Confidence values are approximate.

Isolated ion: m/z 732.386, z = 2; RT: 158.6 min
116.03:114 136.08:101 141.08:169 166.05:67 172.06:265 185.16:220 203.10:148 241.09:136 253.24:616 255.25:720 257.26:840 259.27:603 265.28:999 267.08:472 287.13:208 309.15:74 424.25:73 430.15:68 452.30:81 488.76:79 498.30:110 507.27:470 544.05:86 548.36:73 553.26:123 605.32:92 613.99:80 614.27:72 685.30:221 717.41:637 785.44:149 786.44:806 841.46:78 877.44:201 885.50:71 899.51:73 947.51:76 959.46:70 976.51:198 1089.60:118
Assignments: 507.27 [b2] | 717.41 [b4] | 877.44 [b5] | 976.51 [b6] | 1089.60 [b7] | 116.03 [y1-H2O]
Likeliest peptide: (tmtpro)-SDPLC(cam)VLLQD
How sure: 0.98
Other possibilities: n/a
PTMs: a TMTpro tag on the N-terminus and carbamidomethylation on C5
Elemental formula: C57[13C]7H107N13[15N]2O21S
Calculated monoisotopic mass: 1462.7662 Da
Bonds covered: 5 of 9
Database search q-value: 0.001
Protein match: Copine-1 (LOC100756430, A0A9J7H1G1)
Precursor neutral mass: 1462.757 Da
Residues the ladder does not order: S1-D2, P3-L4, L8-D10

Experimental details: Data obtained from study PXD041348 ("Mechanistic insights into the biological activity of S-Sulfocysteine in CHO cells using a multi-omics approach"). The sample analysed here came from Cricetulus griseus. Cleaved with trypsin. Note that the instrument was timsTOF Pro.